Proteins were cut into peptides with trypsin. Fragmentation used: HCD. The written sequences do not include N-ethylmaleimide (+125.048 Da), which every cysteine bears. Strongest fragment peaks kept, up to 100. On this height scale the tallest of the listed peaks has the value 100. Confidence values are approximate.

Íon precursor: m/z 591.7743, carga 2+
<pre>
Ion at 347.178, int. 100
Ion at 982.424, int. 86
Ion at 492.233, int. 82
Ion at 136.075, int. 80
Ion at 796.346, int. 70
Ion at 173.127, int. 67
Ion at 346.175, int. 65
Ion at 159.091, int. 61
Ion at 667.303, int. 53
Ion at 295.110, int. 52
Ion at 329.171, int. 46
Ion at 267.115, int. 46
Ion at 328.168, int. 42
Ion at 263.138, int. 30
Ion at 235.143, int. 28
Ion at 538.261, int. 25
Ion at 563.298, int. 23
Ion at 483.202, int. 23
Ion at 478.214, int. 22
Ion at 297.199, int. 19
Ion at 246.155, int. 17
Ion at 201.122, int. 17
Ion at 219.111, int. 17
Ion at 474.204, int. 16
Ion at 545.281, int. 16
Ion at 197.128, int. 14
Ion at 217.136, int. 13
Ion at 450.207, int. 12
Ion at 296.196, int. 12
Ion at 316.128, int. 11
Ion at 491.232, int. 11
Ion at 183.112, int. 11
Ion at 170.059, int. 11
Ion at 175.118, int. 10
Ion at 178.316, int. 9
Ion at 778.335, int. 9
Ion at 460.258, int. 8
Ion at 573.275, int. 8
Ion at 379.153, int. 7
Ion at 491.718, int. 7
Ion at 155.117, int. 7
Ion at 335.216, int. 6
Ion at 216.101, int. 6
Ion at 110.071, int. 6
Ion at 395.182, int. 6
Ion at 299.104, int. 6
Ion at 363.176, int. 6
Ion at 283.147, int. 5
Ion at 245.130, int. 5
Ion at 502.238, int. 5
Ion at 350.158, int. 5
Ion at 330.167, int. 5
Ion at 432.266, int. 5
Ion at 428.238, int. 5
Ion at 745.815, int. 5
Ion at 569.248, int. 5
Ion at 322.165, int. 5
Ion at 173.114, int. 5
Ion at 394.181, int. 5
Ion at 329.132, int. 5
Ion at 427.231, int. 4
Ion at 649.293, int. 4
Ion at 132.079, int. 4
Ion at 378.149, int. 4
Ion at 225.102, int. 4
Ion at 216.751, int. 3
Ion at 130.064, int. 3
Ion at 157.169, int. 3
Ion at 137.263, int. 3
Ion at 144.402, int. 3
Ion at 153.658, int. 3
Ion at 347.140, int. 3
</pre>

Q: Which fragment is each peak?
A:
Y immonium 136.075
W immonium 159.091
a2 173.127
y1 175.118
b2-H2O 183.112
b2 201.122
y2 246.155
y7-NH3^2 483.202
y7^2 491.718
y4 538.261
y5-H2O 649.293
y5 667.303
y6-H2O 778.335
y6 796.346
y7 982.424

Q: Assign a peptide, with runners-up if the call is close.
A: SLWEEYEAR
Match confidence: 99%

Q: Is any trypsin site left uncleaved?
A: No missed cleavages.